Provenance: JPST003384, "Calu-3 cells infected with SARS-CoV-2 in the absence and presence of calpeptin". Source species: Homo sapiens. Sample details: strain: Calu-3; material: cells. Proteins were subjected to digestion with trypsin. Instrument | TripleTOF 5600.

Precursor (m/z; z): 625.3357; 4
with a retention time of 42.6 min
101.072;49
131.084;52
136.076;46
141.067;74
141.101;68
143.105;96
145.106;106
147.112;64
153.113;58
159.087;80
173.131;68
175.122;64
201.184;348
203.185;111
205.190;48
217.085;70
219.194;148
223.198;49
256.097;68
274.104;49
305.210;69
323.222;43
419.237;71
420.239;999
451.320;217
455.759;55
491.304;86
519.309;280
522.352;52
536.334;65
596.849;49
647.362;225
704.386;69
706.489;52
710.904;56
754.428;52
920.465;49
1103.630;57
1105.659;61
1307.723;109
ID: (+304.21)-DVQGTDASLDEELDRVK(+304.21)
Assignment confidence: almost certain
Alternative assignments: none
Formula: C91[13C]14H176N28[15N]2O39; Theoretical neutral mass: 2497.3121 Da; Error: +0.6 ppm; Protein: Stomatin-like protein 2, mitochondrial (STOML2, Q9UJZ1); Species: Homo sapiens; Measured neutral mass: 2497.314 Da
Assignments: y1 = 451.320, y3 = 706.489, y7^2 = 596.849, y8 = 1307.723, y9^2 = 710.904, y10^2 = 754.428, b1 = 420.239, b2 = 519.309, b3 = 647.362, b4 = 704.386, b6 = 920.465, a2 = 491.304, internal GTD = 274.104, immonium Q = 101.072